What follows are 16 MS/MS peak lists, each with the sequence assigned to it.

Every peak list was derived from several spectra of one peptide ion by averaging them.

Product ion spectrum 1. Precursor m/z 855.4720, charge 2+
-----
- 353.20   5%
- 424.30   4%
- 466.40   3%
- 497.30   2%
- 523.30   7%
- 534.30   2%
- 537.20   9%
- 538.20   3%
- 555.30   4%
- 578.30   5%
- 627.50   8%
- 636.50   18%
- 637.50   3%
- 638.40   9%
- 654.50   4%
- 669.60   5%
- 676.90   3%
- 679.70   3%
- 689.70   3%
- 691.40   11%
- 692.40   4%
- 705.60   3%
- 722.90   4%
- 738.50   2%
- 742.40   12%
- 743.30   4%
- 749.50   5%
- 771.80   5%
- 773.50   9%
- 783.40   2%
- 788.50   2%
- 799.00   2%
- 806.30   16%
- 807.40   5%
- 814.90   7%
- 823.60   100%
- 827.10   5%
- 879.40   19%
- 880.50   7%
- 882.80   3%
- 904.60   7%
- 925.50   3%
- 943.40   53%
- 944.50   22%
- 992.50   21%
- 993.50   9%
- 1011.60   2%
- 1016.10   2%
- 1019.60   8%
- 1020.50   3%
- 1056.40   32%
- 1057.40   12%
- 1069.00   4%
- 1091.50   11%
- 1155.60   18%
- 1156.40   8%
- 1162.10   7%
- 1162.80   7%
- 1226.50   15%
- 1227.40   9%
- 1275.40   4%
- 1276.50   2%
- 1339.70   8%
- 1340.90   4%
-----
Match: GLTVIAVLHDINM(+15.99)AAR
ID confidence: 99%
Calculated monoisotopic mass: 1708.9294 Da; Intensity explained: 50%; Stretches of unproven order: L2-V4, N12-R16
Matched peaks: 578.30 y5 | 691.40 y6 | 806.30 y7 | 943.40 y8 | 1056.40 y9 | 1155.60 y10 | 1226.50 y11 | 1339.70 y12 | 827.10 y15++ | 555.30 b6 | 654.50 b7 | 904.60 b9 | 1019.60 b10 | 788.50 y7-H2O | 925.50 y8-H2O | 353.20 b4-H2O | 466.40 b5-H2O | 537.20 b6-H2O | 636.50 b7-H2O | 749.50 b8-H2O | 538.20 b6-H2O iso1 | 637.50 b7-H2O iso1 | 692.40 y6 iso1 | 807.40 y7 iso1 | 944.50 y8 iso1 | 1020.50 b10 iso1 | 1057.40 y9 iso1 | 1156.40 y10 iso1 | 1227.40 y11 iso1

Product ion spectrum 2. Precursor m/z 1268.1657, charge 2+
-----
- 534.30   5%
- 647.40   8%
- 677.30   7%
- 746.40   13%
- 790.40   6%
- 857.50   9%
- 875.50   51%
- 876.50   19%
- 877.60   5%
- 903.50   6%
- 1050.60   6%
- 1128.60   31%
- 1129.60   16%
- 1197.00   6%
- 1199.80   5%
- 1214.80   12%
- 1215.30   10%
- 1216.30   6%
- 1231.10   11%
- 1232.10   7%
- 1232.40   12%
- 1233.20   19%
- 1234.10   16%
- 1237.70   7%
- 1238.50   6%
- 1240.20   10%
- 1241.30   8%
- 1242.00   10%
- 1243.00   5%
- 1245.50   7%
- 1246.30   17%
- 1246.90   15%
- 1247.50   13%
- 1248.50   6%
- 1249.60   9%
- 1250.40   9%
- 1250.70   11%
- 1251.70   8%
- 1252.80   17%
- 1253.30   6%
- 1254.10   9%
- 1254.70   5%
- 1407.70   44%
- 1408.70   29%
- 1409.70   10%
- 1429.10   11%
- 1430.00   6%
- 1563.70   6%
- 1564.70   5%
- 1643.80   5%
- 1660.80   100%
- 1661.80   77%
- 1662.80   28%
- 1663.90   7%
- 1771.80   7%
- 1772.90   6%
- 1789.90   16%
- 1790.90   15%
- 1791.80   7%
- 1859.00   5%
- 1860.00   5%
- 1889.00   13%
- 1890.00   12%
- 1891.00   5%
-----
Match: HGPLEIVEPGVPFLFLLGNDESR
ID confidence: 99%
Calculated monoisotopic mass: 2534.3169 Da; Intensity explained: 59%; Stretches of unproven order: G2-E5, G10-V11, P12-L14, G18-R23
Matched peaks: 677.30 y6 | 790.40 y7 | 903.50 y8 | 1050.60 y9 | 1407.70 y12 | 1563.70 y14 | 1660.80 y15 | 1789.90 y16 | 1889.00 y17 | 1199.80 y22++ | 534.30 b5 | 647.40 b6 | 746.40 b7 | 875.50 b8 | 1128.60 b11 | 1859.00 b17 | 1643.80 y15-NH3 | 1771.80 y16-H2O | 857.50 b8-H2O | 876.50 b8 iso1 | 1129.60 b11 iso1 | 1408.70 y12 iso1 | 1564.70 y14 iso1 | 1661.80 y15 iso1 | 1790.90 y16 iso1 | 1860.00 b17 iso1 | 1890.00 y17 iso1

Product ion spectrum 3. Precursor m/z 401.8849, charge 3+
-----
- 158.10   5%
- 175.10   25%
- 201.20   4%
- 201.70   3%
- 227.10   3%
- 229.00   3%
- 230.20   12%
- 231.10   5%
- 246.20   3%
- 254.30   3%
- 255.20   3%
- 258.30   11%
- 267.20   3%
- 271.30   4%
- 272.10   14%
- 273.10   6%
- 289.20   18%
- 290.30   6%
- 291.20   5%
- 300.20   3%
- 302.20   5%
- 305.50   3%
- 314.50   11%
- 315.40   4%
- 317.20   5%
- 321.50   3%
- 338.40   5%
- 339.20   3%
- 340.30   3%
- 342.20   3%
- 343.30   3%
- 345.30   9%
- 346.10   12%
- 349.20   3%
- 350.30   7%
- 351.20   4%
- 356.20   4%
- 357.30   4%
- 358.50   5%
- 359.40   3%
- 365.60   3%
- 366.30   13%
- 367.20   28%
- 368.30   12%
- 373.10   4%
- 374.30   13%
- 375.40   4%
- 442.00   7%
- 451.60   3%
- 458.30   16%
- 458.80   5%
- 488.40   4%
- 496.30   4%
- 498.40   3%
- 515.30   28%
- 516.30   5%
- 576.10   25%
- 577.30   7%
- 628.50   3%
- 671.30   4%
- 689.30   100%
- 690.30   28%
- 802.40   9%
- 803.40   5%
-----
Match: M(+15.99)DALELLINR
ID confidence: 99%
Calculated monoisotopic mass: 1202.6329 Da; Intensity explained: 55%; Stretches of unproven order: M1-E5
Matched peaks: 175.10 y1 | 289.20 y2 | 515.30 y4 | 258.30 y4++ | 314.50 y5++ | 576.10 b5 | 689.30 b6 | 345.30 b6++ | 802.40 b7 | 458.30 b8++ | 158.10 y1-NH3 | 272.10 y2-NH3 | 671.30 b6-H2O | 516.30 y4 iso1 | 690.30 b6 iso1 | 803.40 b7 iso1

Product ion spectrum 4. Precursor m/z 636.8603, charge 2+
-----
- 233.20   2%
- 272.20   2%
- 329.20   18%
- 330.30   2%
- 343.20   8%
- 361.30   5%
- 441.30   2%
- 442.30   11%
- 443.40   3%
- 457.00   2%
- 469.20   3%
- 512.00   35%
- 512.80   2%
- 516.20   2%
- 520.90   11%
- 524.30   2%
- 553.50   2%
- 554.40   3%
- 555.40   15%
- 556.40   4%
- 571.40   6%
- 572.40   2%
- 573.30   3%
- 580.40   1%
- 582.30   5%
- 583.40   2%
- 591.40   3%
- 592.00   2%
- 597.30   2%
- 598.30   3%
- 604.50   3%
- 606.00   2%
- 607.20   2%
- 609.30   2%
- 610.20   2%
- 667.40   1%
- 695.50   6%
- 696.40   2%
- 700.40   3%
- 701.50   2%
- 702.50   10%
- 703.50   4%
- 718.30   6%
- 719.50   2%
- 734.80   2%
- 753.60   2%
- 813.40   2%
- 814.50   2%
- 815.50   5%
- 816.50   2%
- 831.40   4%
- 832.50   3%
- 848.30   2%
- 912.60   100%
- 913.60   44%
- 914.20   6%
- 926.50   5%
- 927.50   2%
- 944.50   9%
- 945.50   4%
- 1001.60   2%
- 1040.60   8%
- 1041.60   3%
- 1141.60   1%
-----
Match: MTQPLFLIGPR
ID confidence: 99%
Calculated monoisotopic mass: 1271.7060 Da; Intensity explained: 70%; Stretches of unproven order: M1-T2, P10-R11
Matched peaks: 272.20 y2 | 329.20 y3 | 442.30 y4 | 555.40 y5 | 702.50 y6 | 815.50 y7 | 912.60 y8 | 457.00 y8++ | 1040.60 y9 | 520.90 y9++ | 361.30 b3 | 718.30 b6 | 831.40 b7 | 944.50 b8 | 1001.60 b9 | 343.20 b3-H2O | 700.40 b6-H2O | 813.40 b7-H2O | 926.50 b8-H2O | 443.40 y4 iso1 | 556.40 y5 iso1 | 703.50 y6 iso1 | 816.50 y7 iso1 | 913.60 y8 iso1 | 945.50 b8 iso1 | 1041.60 y9 iso1

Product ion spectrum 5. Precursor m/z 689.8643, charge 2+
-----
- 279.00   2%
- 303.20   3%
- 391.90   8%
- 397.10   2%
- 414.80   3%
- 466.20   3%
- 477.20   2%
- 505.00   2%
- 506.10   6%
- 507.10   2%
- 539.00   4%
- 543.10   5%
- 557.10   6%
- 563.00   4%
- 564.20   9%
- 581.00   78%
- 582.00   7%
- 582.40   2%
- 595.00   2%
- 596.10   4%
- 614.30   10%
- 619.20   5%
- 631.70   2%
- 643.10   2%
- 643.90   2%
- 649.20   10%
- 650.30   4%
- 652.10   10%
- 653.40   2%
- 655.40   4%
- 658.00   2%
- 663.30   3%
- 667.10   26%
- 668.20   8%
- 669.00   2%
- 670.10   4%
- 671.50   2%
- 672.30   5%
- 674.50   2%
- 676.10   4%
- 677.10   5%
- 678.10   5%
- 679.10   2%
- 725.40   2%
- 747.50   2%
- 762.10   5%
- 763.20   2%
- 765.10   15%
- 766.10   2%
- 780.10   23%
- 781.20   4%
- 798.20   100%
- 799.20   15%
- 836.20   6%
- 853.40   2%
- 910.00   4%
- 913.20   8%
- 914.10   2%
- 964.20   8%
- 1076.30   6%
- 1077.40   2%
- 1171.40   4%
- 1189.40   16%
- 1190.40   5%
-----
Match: ITTVQAAIDYING
ID confidence: 99%
Calculated monoisotopic mass: 1377.7140 Da; Intensity explained: 72%; Stretches of unproven order: I1-V4, A7-I8, N12-G13
Matched peaks: 581.00 y5 | 765.10 y7 | 836.20 y8 | 964.20 y9 | 543.10 b5 | 614.30 b6 | 798.20 b8 | 913.20 b9 | 1076.30 b10 | 1189.40 b11 | 563.00 y5-H2O | 676.10 y6-H2O | 677.10 y6-NH3 | 397.10 b4-H2O | 596.10 b6-H2O | 667.10 b7-H2O | 780.10 b8-H2O | 1171.40 b11-H2O | 582.00 y5 iso1 | 668.20 b7-H2O iso1 | 766.10 y7 iso1 | 799.20 b8 iso1 | 914.10 b9 iso1 | 1077.40 b10 iso1 | 1190.40 b11 iso1

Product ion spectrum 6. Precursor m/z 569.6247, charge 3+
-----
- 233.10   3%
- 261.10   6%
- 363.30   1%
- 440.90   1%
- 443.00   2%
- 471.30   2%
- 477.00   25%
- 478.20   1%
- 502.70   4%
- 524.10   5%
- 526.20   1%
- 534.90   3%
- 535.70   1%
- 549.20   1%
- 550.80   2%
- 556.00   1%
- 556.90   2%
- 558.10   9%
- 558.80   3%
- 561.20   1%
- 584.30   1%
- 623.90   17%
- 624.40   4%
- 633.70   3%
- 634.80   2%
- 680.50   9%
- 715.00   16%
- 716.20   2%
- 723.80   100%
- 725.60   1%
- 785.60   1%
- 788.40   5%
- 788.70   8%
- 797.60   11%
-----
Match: IFSLLENAEEEKER
ID confidence: 90%
Calculated monoisotopic mass: 1705.8523 Da; Intensity explained: 77%; Stretches of unproven order: L5-E6, N7-R14
Matched peaks: 502.70 y8++ | 623.90 y10++ | 680.50 y11++ | 723.80 y12++ | 797.60 y13++ | 261.10 b2 | 715.00 y12-H2O++ | 477.00 y12-H2O+++ | 788.40 y13-H2O++ | 233.10 a2

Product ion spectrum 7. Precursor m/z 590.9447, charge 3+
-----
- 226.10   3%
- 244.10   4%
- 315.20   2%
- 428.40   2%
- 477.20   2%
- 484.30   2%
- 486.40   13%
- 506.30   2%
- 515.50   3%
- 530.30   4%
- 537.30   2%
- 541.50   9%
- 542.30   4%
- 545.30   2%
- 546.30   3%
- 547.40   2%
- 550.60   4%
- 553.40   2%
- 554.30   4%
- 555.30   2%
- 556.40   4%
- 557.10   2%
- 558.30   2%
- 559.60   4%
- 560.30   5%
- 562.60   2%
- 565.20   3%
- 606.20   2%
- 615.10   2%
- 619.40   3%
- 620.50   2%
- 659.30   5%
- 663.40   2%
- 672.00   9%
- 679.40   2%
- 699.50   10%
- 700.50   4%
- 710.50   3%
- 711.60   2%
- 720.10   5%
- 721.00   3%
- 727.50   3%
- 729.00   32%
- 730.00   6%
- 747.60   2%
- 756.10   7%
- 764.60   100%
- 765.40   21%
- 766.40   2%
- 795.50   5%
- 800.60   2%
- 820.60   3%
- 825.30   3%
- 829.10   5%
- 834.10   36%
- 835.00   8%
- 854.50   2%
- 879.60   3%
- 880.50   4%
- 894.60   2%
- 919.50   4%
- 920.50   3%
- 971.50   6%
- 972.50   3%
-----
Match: NEANNQEPFWLHSGK
ID confidence: 99%
Calculated monoisotopic mass: 1769.8121 Da; Intensity explained: 47%; Stretches of unproven order: N5-E7, P8-F9, L11-K15
Matched peaks: 541.50 y5 | 727.50 y6 | 971.50 y8 | 672.00 y11++ | 729.00 y12++ | 764.60 y13++ | 829.10 y14++ | 244.10 b2 | 315.20 b3 | 226.10 b2-H2O | 486.40 y8++ or y12+++ | 972.50 y8 iso1

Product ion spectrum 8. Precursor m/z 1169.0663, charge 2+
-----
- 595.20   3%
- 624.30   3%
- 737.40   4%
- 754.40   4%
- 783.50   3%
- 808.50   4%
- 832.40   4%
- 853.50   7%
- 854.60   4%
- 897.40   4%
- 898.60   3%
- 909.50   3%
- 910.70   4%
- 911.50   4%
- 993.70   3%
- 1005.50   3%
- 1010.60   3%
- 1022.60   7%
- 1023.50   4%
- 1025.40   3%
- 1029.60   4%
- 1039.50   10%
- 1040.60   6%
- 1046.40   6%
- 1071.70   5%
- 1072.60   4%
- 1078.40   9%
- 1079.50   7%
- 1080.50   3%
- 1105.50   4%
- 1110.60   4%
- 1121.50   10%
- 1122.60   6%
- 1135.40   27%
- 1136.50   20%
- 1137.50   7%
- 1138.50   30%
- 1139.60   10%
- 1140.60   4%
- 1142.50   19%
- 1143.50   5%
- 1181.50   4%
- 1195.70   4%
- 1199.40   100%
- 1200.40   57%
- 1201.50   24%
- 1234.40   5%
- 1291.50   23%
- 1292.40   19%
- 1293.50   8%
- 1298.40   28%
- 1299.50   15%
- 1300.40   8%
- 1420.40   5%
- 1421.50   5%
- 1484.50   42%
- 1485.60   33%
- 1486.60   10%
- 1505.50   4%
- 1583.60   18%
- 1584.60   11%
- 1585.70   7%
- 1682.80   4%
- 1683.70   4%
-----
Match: LQNADLVVWVGPEM(+15.99)EAFM(+15.99)QK
ID confidence: 90%
Calculated monoisotopic mass: 2336.1181 Da; Intensity explained: 60%; Stretches of unproven order: L1-L6, P12-K20
Matched peaks: 1142.50 y9 | 1199.40 y10 | 1298.40 y11 | 1484.50 y12 | 1583.60 y13 | 1682.80 y14 | 754.40 b7 | 853.50 b8 | 1039.50 b9 | 1138.50 b10 | 737.40 b7-NH3 | 1121.50 b10-NH3 | 1110.60 a10 | 854.60 b8 iso1 | 1040.60 b9 iso1 | 1122.60 b10-NH3 iso1 | 1139.60 b10 iso1 | 1143.50 y9 iso1 | 1200.40 y10 iso1 | 1299.50 y11 iso1 | 1485.60 y12 iso1 | 1584.60 y13 iso1 | 1683.70 y14 iso1

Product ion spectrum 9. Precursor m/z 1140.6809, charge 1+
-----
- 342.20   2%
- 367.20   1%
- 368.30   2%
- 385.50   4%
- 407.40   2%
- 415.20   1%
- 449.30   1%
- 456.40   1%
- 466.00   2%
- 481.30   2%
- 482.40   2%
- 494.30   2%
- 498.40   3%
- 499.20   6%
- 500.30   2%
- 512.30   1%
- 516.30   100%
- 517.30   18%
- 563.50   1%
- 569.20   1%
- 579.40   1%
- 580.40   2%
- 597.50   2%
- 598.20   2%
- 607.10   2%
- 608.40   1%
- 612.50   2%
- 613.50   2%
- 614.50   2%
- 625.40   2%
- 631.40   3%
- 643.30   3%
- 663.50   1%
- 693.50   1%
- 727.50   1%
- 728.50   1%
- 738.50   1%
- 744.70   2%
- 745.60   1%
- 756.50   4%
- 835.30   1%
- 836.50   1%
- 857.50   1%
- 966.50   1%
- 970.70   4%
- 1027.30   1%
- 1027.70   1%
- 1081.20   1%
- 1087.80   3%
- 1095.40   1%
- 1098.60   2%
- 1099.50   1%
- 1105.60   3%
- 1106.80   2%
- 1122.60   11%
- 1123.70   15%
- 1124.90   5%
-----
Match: IGLLLDMPLR
ID confidence: 99%
Calculated monoisotopic mass: 1139.6737 Da; Intensity explained: 60%; Stretches of unproven order: I1-G2, M7-R10
Matched peaks: 516.30 y4 | 631.40 y5 | 970.70 y8 | 1122.60 precursor-H2O | 1123.70 precursor-NH3 | 517.30 y4 iso1

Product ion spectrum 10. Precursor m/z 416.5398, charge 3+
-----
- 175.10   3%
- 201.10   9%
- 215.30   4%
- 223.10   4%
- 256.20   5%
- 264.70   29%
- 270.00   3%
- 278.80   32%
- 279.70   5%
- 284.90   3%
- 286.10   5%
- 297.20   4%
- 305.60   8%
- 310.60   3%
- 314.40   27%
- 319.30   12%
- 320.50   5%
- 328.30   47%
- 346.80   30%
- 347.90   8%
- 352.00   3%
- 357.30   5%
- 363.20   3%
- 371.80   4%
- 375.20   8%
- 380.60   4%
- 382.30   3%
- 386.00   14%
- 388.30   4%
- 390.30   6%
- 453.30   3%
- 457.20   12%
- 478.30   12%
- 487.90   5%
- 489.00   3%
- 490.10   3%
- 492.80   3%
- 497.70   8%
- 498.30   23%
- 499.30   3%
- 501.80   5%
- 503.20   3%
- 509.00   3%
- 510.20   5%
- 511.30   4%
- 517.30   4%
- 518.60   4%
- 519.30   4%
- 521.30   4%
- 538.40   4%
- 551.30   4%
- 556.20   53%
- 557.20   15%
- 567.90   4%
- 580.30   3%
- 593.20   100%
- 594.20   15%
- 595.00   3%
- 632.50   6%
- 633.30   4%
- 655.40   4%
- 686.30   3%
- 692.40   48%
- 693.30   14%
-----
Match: GRQDVVDCEVK
ID confidence: 99%
Calculated monoisotopic mass: 1246.5976 Da; Intensity explained: 60%; Stretches of unproven order: G1-D4, E9-K11
Matched peaks: 375.20 y3 | 478.30 y4 | 593.20 y5 | 692.40 y6 | 346.80 y6++ | 457.20 b4 | 556.20 b5 | 278.80 b5++ | 655.40 b6 | 328.30 b6++ | 386.00 b7++ | 319.30 b6-H2O++ | 557.20 b5 iso1 | 594.20 y5 iso1 | 693.30 y6 iso1

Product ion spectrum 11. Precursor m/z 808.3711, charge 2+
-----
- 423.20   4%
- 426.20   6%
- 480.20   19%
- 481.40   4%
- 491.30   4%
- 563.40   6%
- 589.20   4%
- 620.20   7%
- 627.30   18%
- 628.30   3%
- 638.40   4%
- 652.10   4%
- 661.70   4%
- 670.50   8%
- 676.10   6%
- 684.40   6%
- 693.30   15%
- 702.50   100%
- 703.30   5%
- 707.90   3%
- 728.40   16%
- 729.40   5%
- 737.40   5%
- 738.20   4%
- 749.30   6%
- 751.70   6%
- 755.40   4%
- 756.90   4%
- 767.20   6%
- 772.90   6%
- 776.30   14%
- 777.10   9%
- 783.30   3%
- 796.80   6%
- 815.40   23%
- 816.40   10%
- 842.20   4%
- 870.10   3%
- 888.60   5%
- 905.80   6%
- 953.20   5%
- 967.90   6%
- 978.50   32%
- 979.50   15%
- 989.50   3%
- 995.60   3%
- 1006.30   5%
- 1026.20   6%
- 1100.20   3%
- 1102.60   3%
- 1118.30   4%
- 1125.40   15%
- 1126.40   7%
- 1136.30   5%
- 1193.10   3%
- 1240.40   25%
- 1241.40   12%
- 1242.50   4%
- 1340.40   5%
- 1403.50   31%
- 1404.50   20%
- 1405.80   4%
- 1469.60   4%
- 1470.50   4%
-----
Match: LVYDM(+15.99)YSTFGFEK
ID confidence: 99%
Calculated monoisotopic mass: 1614.7276 Da; Intensity explained: 68%; Stretches of unproven order: L1-V2, F11-E12
Matched peaks: 423.20 y3 | 480.20 y4 | 627.30 y5 | 728.40 y6 | 815.40 y7 | 978.50 y8 | 1125.40 y9 | 563.40 y9++ | 1240.40 y10 | 1403.50 y11 | 702.50 y11++ | 491.30 b4 | 638.40 b5 | 989.50 b8 | 1469.60 b12 | 693.30 y11-H2O++ | 620.20 b5-H2O | 783.30 b6-H2O | 481.40 y4 iso1 | 628.30 y5 iso1 | 729.40 y6 iso1 | 816.40 y7 iso1 | 979.50 y8 iso1 | 1126.40 y9 iso1 | 1241.40 y10 iso1 | 1404.50 y11 iso1 | 1470.50 b12 iso1

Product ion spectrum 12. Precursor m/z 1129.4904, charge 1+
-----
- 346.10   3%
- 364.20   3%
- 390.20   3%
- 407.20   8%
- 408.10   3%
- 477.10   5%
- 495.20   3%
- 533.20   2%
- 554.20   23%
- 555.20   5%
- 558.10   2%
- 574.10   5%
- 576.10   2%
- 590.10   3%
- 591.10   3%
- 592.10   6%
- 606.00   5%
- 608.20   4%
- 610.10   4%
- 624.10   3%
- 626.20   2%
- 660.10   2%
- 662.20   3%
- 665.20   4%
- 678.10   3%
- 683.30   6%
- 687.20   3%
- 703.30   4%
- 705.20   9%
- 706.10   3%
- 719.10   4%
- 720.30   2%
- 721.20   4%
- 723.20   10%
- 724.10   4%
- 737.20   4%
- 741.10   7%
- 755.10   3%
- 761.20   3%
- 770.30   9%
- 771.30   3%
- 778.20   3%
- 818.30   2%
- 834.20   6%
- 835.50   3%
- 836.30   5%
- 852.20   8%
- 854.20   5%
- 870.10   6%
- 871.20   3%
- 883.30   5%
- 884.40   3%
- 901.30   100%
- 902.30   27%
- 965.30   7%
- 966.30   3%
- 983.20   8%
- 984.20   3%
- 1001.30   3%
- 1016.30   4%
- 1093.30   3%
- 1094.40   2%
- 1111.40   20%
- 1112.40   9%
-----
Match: IDMSEFMEK
ID confidence: 99%
Calculated monoisotopic mass: 1128.4831 Da; Intensity explained: 50%; Stretches of unproven order: I1-D2, S4-E5, M7-K9
Matched peaks: 554.20 y4 | 770.30 y6 | 901.30 y7 | 723.20 b6 | 705.20 b6-H2O | 1111.40 precursor-H2O | 555.20 y4 iso1 | 706.10 b6-H2O iso1 | 724.10 b6 iso1 | 771.30 y6 iso1 | 902.30 y7 iso1

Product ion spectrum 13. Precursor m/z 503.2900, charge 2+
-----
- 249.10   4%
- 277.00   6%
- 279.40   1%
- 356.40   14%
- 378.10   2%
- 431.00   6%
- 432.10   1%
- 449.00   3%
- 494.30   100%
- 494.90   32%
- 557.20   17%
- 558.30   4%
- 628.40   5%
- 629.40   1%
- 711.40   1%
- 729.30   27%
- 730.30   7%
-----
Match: LYTAPTAIR
ID confidence: 90%
Calculated monoisotopic mass: 1004.5655 Da; Intensity explained: 85%; Stretches of unproven order: L1-Y2, P5-R9
Matched peaks: 557.20 y5 | 628.40 y6 | 729.30 y7 | 277.00 b2 | 378.10 b3 | 449.00 b4 | 711.40 y7-H2O | 356.40 y7-H2O++ | 431.00 b4-H2O | 249.10 a2 | 494.30 precursor-H2O++ | 558.30 y5 iso1 | 629.40 y6 iso1 | 730.30 y7 iso1

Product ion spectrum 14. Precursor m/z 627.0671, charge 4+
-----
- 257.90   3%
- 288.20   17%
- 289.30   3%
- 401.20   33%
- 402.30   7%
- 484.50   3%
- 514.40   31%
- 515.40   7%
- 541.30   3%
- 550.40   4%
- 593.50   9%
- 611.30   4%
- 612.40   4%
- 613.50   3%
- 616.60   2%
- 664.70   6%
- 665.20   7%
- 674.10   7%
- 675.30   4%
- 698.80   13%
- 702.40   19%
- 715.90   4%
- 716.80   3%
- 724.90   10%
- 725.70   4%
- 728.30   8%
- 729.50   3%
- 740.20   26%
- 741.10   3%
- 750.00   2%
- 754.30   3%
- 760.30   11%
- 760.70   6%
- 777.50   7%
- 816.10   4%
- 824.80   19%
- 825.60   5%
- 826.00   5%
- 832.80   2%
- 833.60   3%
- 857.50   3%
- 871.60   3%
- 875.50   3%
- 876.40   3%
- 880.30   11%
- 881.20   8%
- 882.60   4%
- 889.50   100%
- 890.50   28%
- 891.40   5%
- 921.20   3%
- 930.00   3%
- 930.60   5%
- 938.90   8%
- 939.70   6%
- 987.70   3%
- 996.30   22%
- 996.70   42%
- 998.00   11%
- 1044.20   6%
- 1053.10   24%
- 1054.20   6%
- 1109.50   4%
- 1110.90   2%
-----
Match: IDYNEIDDNRVTAEEVDILLR
ID confidence: 90%
Calculated monoisotopic mass: 2504.2395 Da; Intensity explained: 55%; Stretches of unproven order: I1-T12, L20-R21
Matched peaks: 288.20 y2 | 401.20 y3 | 514.40 y4 | 728.30 y6 | 857.50 y7 | 724.90 b12++ | 760.30 b13++ | 824.80 b14++ | 889.50 b15++ | 938.90 b16++ | 996.70 b17++ | 1053.10 b18++ | 1109.50 b19++ | 880.30 b15-H2O++ | 698.80 y12-H2O++ or y12-NH3++ | 402.30 y3 iso1 | 515.40 y4 iso1

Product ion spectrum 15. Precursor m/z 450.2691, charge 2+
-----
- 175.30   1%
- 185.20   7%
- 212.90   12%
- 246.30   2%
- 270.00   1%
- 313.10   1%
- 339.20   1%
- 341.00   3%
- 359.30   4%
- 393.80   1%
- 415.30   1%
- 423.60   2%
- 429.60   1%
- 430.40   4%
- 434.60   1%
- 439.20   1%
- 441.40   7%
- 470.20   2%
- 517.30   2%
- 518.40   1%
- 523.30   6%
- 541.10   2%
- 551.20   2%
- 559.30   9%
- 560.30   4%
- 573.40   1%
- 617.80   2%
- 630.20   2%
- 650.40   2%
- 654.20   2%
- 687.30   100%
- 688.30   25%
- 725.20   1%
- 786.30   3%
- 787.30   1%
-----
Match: IVGAEALAR
ID confidence: 99%
Calculated monoisotopic mass: 898.5236 Da; Intensity explained: 86%; Stretches of unproven order: A8-R9
Matched peaks: 246.30 y2 | 359.30 y3 | 430.40 y4 | 559.30 y5 | 630.20 y6 | 687.30 y7 | 786.30 y8 | 212.90 b2 | 341.00 b4 | 523.30 b6-H2O | 185.20 a2 | 441.40 precursor-H2O++ | 560.30 y5 iso1 | 688.30 y7 iso1 | 787.30 y8 iso1

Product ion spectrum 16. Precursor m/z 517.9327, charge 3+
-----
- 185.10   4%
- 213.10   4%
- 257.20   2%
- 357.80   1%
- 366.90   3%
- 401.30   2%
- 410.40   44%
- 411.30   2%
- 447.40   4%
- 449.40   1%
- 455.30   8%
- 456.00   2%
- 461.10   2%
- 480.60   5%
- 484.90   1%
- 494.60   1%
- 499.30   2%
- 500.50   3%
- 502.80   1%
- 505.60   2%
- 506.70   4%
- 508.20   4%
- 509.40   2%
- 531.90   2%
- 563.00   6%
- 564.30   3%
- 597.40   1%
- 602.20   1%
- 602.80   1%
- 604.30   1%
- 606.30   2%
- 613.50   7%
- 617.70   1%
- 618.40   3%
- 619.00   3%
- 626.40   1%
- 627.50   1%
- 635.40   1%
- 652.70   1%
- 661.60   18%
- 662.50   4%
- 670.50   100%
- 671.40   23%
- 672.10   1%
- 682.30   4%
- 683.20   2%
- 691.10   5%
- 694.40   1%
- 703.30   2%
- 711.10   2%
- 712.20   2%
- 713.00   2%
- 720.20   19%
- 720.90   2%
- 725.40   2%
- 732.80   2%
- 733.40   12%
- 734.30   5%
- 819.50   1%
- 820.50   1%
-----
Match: IVNYKDSPAC(+57.02)KEK
ID confidence: 99%
Calculated monoisotopic mass: 1550.7763 Da; Intensity explained: 63%; Stretches of unproven order: Y4-K5, P8-A9, C10-K13
Matched peaks: 564.30 y4 | 366.90 y6++ | 410.40 y7++ | 613.50 y10++ | 670.50 y11++ | 720.20 y12++ | 213.10 b2 | 618.40 b5 | 733.40 b6 | 661.60 y11-H2O++ | 185.10 a2 | 734.30 b6 iso1

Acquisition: The sample comes from Escherichia coli. Fragmentation was carried out by CID. Fragment tolerance: 0.5 m/z.